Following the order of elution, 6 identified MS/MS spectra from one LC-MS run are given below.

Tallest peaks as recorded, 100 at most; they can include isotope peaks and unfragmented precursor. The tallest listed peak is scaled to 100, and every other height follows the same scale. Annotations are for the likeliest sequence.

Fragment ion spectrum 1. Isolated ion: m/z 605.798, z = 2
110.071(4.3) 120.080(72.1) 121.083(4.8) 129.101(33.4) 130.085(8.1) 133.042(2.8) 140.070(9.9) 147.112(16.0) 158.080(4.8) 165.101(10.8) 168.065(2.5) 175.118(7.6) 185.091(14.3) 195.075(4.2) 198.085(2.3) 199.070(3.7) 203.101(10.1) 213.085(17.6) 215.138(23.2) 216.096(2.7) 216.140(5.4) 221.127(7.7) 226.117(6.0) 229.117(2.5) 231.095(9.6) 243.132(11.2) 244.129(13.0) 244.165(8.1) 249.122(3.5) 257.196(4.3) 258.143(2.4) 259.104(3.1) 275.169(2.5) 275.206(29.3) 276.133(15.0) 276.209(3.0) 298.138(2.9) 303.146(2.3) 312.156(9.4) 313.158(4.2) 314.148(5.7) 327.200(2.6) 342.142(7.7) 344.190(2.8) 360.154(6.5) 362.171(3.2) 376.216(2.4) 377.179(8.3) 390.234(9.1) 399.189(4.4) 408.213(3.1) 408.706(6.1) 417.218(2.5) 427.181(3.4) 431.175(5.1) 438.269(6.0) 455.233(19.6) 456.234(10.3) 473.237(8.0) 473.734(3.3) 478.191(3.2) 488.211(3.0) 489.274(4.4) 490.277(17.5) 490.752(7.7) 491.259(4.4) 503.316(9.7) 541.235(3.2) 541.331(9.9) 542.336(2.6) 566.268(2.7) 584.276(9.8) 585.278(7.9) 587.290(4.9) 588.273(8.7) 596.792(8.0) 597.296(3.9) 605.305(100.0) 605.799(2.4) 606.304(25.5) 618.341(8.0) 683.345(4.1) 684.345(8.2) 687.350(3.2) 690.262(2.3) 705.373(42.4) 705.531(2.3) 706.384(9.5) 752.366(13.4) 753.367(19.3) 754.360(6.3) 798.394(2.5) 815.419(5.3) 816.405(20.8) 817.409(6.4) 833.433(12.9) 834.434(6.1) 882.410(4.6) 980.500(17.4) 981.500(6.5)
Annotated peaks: y1 +K at 147.112; y2 +K at 275.206; y3 +D at 390.234; y4 +I at 503.316; y5 +D at 618.341; y6 +S at 705.373; y7 +Q at 833.433; y7²⁺ at 417.218; y8 +F at 980.500; y8²⁺ at 490.752; b2 +ET at 231.095; y1-H2O at 129.101; y1-NH3 at 130.085; y2-H2O at 257.196; y7-H2O at 815.419; y7-NH3 at 816.405; y7-H2O²⁺ at 408.213; y7-NH3²⁺ at 408.706; b2-H2O at 213.085; b3-H2O at 360.154; b4-H2O at 488.211; b6-H2O at 690.262; a2 at 203.101; precursor-H2O²⁺ at 596.792; precursor²⁺ at 605.799; internal QS-H2O at 198.085; internal QS at 216.096; internal TF-CO at 221.127; internal DI at 229.117; internal DK at 244.129; internal TF at 249.122; internal FQ at 276.133; internal TFQ at 377.179; internal SDID at 431.175; internal FQSD at 478.191; imm. F at 120.080; imm. F iso1 at 121.083; y2 iso1 at 276.209; precursor-H2O²⁺ iso1 at 597.296; y7-NH3 iso1 at 817.409; y7 iso1 at 834.434; y8 iso1 at 981.500
Rank 1: ETFQSDIDKK - confident, 99%

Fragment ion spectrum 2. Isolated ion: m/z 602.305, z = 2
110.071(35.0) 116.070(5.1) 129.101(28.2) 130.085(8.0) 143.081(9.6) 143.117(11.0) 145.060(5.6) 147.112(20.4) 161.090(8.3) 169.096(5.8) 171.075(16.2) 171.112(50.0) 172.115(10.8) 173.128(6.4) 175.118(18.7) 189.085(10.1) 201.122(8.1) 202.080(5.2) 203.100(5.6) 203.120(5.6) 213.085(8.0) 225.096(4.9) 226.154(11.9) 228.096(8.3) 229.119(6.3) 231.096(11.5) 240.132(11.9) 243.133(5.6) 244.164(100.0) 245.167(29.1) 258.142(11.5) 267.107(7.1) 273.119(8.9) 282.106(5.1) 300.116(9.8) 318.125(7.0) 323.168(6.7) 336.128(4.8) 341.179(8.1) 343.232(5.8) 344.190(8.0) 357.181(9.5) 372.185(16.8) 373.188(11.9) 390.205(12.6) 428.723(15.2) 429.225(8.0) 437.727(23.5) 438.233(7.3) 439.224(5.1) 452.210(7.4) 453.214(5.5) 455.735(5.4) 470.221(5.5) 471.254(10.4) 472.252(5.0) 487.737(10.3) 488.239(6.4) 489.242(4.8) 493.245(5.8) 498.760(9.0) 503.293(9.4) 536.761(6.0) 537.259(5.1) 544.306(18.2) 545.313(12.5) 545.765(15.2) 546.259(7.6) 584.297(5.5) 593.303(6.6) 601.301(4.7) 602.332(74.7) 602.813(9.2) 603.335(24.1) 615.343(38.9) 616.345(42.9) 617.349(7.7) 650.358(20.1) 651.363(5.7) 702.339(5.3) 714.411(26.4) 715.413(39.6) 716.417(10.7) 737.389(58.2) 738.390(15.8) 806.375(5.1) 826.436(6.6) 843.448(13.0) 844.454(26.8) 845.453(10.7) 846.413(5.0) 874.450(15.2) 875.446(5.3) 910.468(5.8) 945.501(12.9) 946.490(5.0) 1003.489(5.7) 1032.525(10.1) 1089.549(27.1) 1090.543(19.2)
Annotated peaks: y1 +R at 175.118; y3 +SQ at 390.205; y4 +I at 503.293; y5 +F at 650.358; y6 +S at 737.389; y7 +H at 874.450; y7²⁺ at 437.727; y8 +E at 1003.489; y9²⁺ +S at 545.765; b2 +IS at 201.122; y7-H2O²⁺ at 428.723; y8-H2O²⁺ at 493.245; y9-H2O²⁺ at 536.761; a2 at 173.128; precursor-H2O²⁺ at 593.303; imm. H at 110.071; y7-H2O²⁺ iso1 at 429.225; y7²⁺ iso1 at 438.233; y9-H2O²⁺ iso1 at 537.259; y5 iso1 at 651.363; y6 iso1 at 738.390; y7 iso1 at 875.446
Rank 1: ISEHSFISQR - confident, 99%
Likely also present: LGSTEVASNVPK, 2+, precursor 601.32. Ions: y1 at 147.112; b2 at 171.112; y2 at 244.164; b3 at 258.142; y3 at 343.232; y5 at 544.306; y6 at 615.343; y7 at 714.411; y8 at 843.448

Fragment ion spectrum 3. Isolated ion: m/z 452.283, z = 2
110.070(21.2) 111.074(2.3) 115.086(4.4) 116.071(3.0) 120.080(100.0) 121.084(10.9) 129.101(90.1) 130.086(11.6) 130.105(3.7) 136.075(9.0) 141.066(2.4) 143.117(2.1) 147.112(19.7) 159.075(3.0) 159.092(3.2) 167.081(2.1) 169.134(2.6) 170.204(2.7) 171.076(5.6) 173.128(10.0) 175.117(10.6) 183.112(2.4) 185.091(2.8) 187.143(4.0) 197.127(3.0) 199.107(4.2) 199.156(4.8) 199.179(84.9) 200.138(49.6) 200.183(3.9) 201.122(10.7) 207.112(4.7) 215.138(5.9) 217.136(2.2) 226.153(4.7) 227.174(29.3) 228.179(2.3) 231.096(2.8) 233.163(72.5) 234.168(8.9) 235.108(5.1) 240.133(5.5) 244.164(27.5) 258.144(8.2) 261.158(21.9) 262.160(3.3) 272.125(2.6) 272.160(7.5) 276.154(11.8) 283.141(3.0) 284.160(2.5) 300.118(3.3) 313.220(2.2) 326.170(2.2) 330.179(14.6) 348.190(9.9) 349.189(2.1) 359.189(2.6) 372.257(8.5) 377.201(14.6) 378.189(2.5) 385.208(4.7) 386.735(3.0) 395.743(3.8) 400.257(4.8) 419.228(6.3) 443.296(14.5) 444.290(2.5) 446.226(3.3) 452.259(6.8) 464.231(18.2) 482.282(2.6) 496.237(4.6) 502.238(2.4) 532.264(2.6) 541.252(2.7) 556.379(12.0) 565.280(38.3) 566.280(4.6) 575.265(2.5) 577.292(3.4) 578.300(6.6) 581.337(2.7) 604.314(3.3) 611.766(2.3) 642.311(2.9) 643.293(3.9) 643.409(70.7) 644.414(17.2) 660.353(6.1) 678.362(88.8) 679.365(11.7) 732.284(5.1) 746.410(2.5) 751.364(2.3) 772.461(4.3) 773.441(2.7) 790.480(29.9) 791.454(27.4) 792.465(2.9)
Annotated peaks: y1 +K at 147.112; y2 +P at 244.164; y3 +K at 372.257; y4 +A at 443.296; y5 +I at 556.379; y6 +S at 643.409; y7 +F at 790.480; y7²⁺ at 395.743; b2 +IF at 261.158; b3 +S at 348.190; y1-H2O at 129.101; y1-NH3 at 130.086; y2-H2O at 226.153; y7-H2O at 772.461; y7-H2O²⁺ at 386.735; b3-H2O at 330.179; a2 at 233.163; internal SIA at 272.160; internal IAK at 313.220; internal FSIA at 419.228; imm. F at 120.080; imm. F iso1 at 121.084; y1-H2O iso1 at 130.105; a2 iso1 at 234.168; b2 iso1 at 262.160; y6 iso1 at 644.414
Rank 1: IFSIAKPK - confident, 99%
Likely also present: LLLTSTEK, 2+, precursor 452.77. Ions: b2 at 227.174; y2 at 276.154; y3 at 377.201; y4 at 464.231; y5 at 565.280; y6 at 678.362

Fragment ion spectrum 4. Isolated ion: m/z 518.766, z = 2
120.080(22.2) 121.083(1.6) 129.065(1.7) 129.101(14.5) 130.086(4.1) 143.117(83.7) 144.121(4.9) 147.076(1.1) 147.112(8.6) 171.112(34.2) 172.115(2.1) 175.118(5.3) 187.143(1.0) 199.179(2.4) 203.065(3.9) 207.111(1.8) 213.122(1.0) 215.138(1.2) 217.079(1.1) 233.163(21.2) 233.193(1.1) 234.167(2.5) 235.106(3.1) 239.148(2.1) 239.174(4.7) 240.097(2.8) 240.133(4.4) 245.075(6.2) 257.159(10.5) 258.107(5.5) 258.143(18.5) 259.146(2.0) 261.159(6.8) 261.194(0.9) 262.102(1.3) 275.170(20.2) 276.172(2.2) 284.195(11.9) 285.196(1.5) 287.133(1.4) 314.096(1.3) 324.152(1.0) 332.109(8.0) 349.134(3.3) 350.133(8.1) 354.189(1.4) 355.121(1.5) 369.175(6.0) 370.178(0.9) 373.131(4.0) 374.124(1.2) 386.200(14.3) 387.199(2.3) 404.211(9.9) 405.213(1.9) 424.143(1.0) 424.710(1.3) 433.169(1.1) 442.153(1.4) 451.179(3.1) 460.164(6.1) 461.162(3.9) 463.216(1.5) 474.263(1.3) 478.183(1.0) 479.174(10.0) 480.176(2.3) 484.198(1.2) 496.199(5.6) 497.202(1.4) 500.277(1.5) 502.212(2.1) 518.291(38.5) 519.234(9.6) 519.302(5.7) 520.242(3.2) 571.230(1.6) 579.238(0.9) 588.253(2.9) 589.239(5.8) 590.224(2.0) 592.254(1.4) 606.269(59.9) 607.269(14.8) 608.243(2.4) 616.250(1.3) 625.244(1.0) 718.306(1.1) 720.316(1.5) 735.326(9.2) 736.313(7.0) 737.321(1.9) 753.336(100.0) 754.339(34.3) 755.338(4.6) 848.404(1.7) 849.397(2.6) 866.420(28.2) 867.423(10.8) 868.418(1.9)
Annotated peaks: y1 +K at 147.112; y2 +Q at 275.170; y3 +E at 404.211; y5 +SD at 606.269; y6 +F at 753.336; y7 +I at 866.420; b2 +GL at 171.112; b3 +I at 284.195; y1-H2O at 129.101; y1-NH3 at 130.086; y2-H2O at 257.159; y2-NH3 at 258.143; y3-H2O at 386.200; y4-NH3 at 502.212; y5-H2O at 588.253; y5-NH3 at 589.239; y6-H2O at 735.326; y6-NH3 at 736.313; y7-H2O at 848.404; y7-NH3 at 849.397; y7-H2O²⁺ at 424.710; a2 at 143.117; internal SD at 203.065; internal FS-CO at 207.111; internal DE-CO at 217.079; internal IF-CO at 233.163; internal FS at 235.106; internal EQ-H2O at 240.097; internal DE at 245.075; internal EQ at 258.107; internal IF at 261.159; internal SDE-H2O at 314.096; internal SDE at 332.109; internal FSD at 350.133; internal DEQ-H2O at 355.121; internal DEQ at 373.131; internal SDEQ at 460.164; internal IFSD at 463.216; internal FSDE at 479.174; imm. F at 120.080; imm. F iso1 at 121.083; a2 iso1 at 144.121; b2 iso1 at 172.115; internal IF-CO iso1 at 234.167; y2-NH3 iso1 at 259.146; y2 iso1 at 276.172; b3 iso1 at 285.196; y3 iso1 at 405.213; internal FSDE iso1 at 480.176; y5 iso1 at 607.269; y6-NH3 iso1 at 737.321; y6 iso1 at 754.339; y6 iso2 at 755.338; y7 iso1 at 867.423
Rank 1: GLIFSDEQK - confident, 99%

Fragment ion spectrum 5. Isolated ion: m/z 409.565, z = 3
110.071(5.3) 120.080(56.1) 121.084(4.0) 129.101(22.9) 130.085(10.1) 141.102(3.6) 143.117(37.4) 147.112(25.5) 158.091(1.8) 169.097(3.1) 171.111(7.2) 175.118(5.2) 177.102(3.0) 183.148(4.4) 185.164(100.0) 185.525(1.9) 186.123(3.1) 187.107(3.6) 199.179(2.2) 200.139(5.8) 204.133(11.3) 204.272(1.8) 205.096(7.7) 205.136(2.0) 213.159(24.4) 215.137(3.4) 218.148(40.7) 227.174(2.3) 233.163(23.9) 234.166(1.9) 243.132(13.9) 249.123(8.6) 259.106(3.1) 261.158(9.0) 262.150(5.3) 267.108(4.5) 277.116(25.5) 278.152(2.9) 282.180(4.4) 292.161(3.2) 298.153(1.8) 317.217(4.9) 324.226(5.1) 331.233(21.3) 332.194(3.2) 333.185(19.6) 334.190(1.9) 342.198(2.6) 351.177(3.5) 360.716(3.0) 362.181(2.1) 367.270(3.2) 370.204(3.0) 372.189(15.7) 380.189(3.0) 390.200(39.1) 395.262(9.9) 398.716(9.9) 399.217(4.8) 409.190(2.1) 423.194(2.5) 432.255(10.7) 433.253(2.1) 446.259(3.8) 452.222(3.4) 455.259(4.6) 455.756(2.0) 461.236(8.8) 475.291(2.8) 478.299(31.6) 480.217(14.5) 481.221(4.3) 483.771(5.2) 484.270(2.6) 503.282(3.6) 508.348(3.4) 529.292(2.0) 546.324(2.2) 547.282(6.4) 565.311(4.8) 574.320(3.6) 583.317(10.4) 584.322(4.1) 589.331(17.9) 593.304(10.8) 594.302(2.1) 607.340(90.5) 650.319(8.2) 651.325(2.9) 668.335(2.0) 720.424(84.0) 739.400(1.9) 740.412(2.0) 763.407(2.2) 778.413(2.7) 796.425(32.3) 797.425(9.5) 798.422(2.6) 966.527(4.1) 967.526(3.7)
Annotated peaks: y1 +K at 147.112; y2 +G at 204.133; y3 +I at 317.217; y4 +E at 446.259; y5 +H at 583.317; y5²⁺ at 292.161; y7 +GV at 739.400; y7²⁺ at 370.204; y8 +G at 796.425; y8²⁺ at 398.716; y9²⁺ +L at 455.259; y10 +G at 966.527; y10²⁺ at 483.771; b2 +IF at 261.158; y1-H2O at 129.101; y1-NH3 at 130.085; y2-H2O at 186.123; y2-NH3 at 187.107; y5-H2O at 565.311; y6-NH3²⁺ at 333.185; y8-H2O at 778.413; y8-NH3²⁺ at 390.200; b10-H2O²⁺ at 503.282; a2 at 233.163; internal GGVH at 351.177; internal HEI-H2O at 362.181; internal HEI at 380.189; internal GVHE at 423.194; imm. H at 110.071; imm. F at 120.080; imm. F iso1 at 121.084; y2 iso1 at 205.136; a2 iso1 at 234.166; y8²⁺ iso1 at 399.217; y10²⁺ iso1 at 484.270; y5 iso1 at 584.322; y8 iso1 at 797.425; y8 iso2 at 798.422; y10 iso1 at 967.526
Rank 1: IFGLGGVHEIGK - confident, 99%

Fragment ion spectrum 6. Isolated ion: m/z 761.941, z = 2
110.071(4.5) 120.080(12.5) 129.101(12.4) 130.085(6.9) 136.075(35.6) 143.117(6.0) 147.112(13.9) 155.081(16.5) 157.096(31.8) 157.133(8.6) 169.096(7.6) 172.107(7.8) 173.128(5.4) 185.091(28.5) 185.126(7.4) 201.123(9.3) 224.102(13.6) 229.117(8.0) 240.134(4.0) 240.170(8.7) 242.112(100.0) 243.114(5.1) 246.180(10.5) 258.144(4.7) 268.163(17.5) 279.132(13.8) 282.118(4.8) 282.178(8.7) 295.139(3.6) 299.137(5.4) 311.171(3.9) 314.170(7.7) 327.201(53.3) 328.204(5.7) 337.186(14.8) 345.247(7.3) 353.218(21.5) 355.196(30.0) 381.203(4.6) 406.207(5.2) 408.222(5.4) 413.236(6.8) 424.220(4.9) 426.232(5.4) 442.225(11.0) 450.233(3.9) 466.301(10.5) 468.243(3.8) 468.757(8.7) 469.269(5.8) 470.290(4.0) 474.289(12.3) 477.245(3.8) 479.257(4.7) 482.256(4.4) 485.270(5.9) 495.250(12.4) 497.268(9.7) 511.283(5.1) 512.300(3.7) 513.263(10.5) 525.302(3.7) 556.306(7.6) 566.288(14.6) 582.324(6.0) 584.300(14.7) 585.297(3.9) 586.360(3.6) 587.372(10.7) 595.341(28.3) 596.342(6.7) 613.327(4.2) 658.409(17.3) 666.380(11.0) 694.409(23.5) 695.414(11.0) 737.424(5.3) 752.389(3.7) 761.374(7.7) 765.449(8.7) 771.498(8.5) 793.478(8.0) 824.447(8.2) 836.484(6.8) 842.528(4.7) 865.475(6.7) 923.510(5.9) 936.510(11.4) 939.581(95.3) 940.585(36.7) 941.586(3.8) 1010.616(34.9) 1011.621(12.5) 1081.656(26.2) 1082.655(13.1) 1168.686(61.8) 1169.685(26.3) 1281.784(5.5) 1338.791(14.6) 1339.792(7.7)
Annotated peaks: y1 +K at 147.112; y2 +V at 246.180; y3 +V at 345.247; y4 +E at 474.289; y5 +L at 587.372; y6 +A at 658.409; y7 +I at 771.498; y8 +A at 842.528; y9 +P at 939.581; y9²⁺ at 470.290; y10 +A at 1010.616; y11 +A at 1081.656; y12 +S at 1168.686; y14 +GL at 1338.791; b2 +SP at 185.091; b3 +G at 242.112; b4 +L at 355.196; b5 +S at 442.225; b6 +A at 513.263; b7 +A at 584.300; b9 +PA at 752.389; b10 +I at 865.475; b11 +A at 936.510; y1-H2O at 129.101; y1-NH3 at 130.085; b3-H2O at 224.102; b4-H2O at 337.186; b5-H2O at 424.220; b6-H2O at 495.250; b7-H2O at 566.288; a2 at 157.096; a4 at 327.201; a6 at 485.270; a7 at 556.306; internal PG at 155.081; internal AI-CO at 157.133; internal AP at 169.096; internal LS-CO at 173.128; internal AI at 185.126; internal LS at 201.123; internal EV at 229.117; internal AAP at 240.134; internal GLS at 258.144; internal PGL at 268.163; internal PAI at 282.178; internal AAPA at 311.171; internal ALE at 314.170; internal APAI at 353.218; internal ALEV at 413.236; internal PGLSA at 426.232; internal PAIAL at 466.301; internal PGLSAA at 497.268; internal PAIALE at 595.341; b3 iso1 at 243.114; a4 iso1 at 328.204; internal PAIALE iso1 at 596.342; y9 iso1 at 940.585; y9 iso2 at 941.586; y10 iso1 at 1011.621; y11 iso1 at 1082.655; y12 iso1 at 1169.685; y14 iso1 at 1339.792
Rank 1: SPGLSAAPAIALEVVK - confident, 99%

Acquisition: Peptides were produced with trypsin as the protease. How were the spectra acquired? On Orbitrap Exploris 480, using HCD.